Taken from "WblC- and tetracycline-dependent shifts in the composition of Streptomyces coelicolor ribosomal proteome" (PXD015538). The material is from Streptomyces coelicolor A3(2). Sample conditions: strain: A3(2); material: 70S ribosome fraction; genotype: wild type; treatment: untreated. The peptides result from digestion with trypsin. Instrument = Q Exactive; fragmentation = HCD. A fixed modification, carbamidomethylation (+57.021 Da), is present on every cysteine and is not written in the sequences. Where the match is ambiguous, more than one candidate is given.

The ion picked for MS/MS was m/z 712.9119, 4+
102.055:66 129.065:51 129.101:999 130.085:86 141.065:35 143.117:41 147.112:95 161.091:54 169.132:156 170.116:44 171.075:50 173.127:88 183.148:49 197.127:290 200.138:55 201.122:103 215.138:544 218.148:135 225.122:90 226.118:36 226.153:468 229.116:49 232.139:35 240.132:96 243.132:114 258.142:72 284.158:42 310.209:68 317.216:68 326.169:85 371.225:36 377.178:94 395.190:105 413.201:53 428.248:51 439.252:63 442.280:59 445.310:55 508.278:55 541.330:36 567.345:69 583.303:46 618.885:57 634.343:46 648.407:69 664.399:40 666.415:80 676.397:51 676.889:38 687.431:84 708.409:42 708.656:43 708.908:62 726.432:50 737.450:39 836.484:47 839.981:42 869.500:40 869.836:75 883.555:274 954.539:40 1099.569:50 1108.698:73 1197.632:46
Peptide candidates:
- ELTSLGLKEAKDLVDGAPKPVLEKVAK: 0.90
Mods: none
Elemental formula: C128H222N32O40
Monoisotopic mass: 2847.6321 Da
Explained intensity: 66%
From protein: Large ribosomal subunit protein bL12 (rplL, P41102)
Position in protein: 81-107
Taxon: Streptomyces coelicolor
Measured neutral mass: 2847.618 Da
Labelled peaks:
147.112 → y1
218.148 → y2
317.216 → y3
445.310 → y4
687.431 → y6
883.555 → y8
442.280 → y8^2+
1108.698 → y10
618.885 → y12^2+
676.397 → y13^2+
839.981 → y16^2+
869.500 → y25^3+
243.132 → b2
129.101 → y1-H2O
130.085 → y1-NH3
200.138 → y2-H2O
201.122 → y2-NH3
225.122 → b2-H2O
326.169 → b3-H2O
413.201 → b4-H2O
583.303 → b6-H2O
634.343 → b12-H2O^2+
102.055 → a1
215.138 → a2
708.409 → precursor-H2O^4+
708.656 → precursor-NH3^4+
226.118 → int. GAP
240.132 → int. SLG-H2O
258.142 → int. SLG
310.209 → int. PVL
371.225 → int. LKE
428.248 → int. GLKE
439.252 → int. PVLE
567.345 → int. PVLEK
664.399 → int. PKPVLE
666.415 → int. PVLEKV
708.908 → precursor-NH3^4+ iso1
869.836 → y25^3+ iso1